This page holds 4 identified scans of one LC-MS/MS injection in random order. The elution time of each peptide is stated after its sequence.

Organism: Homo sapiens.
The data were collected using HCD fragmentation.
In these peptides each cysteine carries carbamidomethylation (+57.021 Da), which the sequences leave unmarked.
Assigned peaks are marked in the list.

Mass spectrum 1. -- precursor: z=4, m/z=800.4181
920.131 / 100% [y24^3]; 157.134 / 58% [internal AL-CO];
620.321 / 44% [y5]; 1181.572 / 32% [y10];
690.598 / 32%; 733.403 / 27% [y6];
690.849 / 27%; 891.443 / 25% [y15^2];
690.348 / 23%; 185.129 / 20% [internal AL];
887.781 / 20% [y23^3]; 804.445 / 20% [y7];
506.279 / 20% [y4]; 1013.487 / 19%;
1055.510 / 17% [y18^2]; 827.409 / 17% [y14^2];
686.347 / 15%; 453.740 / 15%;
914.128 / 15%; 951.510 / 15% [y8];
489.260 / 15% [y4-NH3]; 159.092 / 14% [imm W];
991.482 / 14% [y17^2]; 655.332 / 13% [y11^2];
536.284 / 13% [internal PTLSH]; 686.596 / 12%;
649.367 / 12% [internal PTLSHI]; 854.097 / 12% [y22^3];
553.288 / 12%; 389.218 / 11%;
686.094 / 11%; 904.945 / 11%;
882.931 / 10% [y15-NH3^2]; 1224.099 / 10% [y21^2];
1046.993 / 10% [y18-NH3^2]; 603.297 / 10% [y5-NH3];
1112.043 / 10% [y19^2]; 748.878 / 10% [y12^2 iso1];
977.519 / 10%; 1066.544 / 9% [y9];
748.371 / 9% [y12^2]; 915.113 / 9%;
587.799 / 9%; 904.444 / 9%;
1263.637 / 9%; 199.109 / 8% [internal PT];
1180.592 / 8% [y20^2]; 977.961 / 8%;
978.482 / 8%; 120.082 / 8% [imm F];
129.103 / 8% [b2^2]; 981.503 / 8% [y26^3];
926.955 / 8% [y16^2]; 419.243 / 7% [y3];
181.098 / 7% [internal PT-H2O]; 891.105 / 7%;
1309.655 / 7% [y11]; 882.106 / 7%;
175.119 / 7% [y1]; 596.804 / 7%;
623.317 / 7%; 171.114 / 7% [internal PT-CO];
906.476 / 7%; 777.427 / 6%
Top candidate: KKALPTLSHIQEAQSAWKDDFALNSMLR (fairly confident, 90%)
Recorded at 53.4 min

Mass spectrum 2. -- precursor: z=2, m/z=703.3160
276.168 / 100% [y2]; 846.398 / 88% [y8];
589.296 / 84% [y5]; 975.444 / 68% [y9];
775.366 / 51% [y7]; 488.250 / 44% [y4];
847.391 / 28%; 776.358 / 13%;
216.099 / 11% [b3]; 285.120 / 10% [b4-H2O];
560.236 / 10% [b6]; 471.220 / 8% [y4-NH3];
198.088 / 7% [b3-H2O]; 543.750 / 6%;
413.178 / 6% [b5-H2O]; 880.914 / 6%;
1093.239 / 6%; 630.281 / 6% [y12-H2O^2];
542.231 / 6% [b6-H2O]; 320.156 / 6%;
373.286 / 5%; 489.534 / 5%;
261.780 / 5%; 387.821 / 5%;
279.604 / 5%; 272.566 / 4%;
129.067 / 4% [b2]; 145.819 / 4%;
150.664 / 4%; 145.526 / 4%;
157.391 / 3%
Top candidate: AGSSQEAADTPDTR (confident, 99%)
Recorded at 24.8 min

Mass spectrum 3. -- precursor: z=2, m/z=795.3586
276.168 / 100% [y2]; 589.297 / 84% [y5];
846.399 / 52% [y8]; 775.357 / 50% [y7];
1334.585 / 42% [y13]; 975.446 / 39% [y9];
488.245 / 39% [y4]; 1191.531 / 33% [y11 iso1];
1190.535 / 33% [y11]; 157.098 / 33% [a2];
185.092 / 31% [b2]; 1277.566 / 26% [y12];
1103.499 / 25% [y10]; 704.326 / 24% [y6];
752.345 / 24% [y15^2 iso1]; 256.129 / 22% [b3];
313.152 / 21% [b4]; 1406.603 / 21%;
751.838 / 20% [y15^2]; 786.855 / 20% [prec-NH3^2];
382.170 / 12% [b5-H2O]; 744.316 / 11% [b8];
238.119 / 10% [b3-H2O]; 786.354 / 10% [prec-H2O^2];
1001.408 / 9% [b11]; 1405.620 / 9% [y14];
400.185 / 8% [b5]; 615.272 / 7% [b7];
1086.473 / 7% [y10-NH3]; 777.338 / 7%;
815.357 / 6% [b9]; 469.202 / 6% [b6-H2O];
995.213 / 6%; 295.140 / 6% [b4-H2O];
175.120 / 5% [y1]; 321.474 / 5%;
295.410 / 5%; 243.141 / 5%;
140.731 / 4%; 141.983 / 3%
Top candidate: SPAGSSQEAADTPDTR (confident, 99%)
Recorded at 25.8 min

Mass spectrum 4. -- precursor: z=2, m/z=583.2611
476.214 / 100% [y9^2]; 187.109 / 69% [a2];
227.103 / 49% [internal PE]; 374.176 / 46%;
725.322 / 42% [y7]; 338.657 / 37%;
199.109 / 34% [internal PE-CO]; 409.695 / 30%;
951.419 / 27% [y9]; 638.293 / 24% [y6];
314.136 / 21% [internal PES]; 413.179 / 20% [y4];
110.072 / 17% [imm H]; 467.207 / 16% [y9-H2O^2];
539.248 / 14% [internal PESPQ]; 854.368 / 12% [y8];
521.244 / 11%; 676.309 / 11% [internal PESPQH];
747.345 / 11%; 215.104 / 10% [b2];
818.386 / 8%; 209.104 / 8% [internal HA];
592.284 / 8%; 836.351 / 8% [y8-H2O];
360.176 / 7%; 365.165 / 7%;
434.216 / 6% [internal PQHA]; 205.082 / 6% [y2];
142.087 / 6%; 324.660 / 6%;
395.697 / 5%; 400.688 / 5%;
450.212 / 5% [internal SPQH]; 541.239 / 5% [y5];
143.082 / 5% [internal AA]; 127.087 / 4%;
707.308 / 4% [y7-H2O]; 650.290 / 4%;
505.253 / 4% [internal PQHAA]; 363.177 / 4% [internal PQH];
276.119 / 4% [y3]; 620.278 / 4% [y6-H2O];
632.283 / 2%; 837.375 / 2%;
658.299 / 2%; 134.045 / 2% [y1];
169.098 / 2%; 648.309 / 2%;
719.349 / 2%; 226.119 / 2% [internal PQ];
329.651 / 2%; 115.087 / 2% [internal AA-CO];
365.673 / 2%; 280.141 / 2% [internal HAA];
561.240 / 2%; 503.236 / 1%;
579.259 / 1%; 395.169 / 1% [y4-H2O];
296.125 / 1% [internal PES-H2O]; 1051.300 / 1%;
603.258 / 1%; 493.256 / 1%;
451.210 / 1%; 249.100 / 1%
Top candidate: DVPESPQHAAD (confident, 99%)
Recorded at 26.8 min